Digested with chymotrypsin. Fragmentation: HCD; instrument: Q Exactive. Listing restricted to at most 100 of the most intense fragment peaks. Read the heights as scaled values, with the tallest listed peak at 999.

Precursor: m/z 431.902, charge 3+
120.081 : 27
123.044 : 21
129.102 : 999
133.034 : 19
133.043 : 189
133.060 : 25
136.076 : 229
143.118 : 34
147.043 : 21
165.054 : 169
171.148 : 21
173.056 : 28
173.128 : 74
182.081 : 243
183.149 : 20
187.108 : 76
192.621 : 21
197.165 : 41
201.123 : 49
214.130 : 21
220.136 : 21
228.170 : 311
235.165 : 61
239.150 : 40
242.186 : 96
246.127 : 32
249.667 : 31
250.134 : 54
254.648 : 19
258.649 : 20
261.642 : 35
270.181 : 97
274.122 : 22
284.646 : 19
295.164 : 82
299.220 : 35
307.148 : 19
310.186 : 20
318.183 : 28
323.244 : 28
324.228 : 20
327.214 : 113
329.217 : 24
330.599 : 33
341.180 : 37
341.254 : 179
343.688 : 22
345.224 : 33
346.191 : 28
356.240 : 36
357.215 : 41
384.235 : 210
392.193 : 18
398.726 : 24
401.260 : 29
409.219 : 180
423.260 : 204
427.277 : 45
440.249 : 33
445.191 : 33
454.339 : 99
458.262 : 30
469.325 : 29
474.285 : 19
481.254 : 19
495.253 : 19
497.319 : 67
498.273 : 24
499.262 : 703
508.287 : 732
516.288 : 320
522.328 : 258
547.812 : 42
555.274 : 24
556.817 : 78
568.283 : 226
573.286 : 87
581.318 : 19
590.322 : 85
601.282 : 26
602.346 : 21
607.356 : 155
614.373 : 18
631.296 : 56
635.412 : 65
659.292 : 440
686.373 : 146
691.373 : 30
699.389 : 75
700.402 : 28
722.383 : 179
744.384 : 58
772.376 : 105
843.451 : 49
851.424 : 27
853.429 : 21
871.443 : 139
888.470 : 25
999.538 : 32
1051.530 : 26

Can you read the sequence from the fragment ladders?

From precursor m/z 431.902 and charge 3+, the neutral mass comes to 1292.684 Da.

y series | from C-terminus | start H2O + H+ (19.018):
y1 182.081: +163.063 = Y
y2 295.164: +113.083 = L/I
y3 423.260: +128.096 = K
y4 522.328: +99.068 = V
y5 635.412: +113.084 = L/I
From the final y ion to the full peptide (MH+): 658.28 = a gap, not read here

Reading the b ions from the N-terminus, with a proton (1.007) as the start:
b2 214.130: +213.123 = possibly G + R, or N + V (order not shown)
b3 327.214: +113.084 = L/I
b4 384.235: +57.021 = G
b5 499.262: +115.027 = D
b6 659.292: +160.030 = C(+57.02)
b7 772.376: +113.084 = L/I
b8 871.443: +99.067 = V
b9 999.538: +128.095 = K
How far from the last b ion to MH+ minus water? 276.14 = possibly L/I + Y (order not shown)

That gives (213.123 Da)LGDC[Carbamidomethyl]LVKLY; these steps do not settle the rest. Leu and Ile weigh the same, so both are written L.

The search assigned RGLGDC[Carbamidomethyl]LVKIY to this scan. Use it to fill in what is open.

RG weighs 213.123, for the gap of 213.123.
Its calculated mass is 1292.691 Da, and the precursor gives 1292.684.

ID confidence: very strong
Fragment annotation: 133.04 -> C(cam) immonium, 136.08 -> Y immonium, 182.08 -> y1, 192.62 -> b4(2+), 214.13 -> b2, 250.13 -> b5(2+), 295.16 -> y2, 299.22 -> a3, 310.19 -> b3-NH3, 327.21 -> b3, 341.25 -> int. LVK, 356.24 -> a4, 384.24 -> b4, 423.26 -> y3, 454.34 -> int. LVKI, 481.25 -> b5-H2O, 499.26 -> b5, 522.33 -> y4, 547.81 -> b10-H2O(2+), 556.82 -> b10(2+), 631.30 -> a6, 635.41 -> y5, 659.29 -> b6, 744.38 -> a7, 772.38 -> b7, 843.45 -> a8, 853.43 -> b8-H2O, 871.44 -> b8, 999.54 -> b9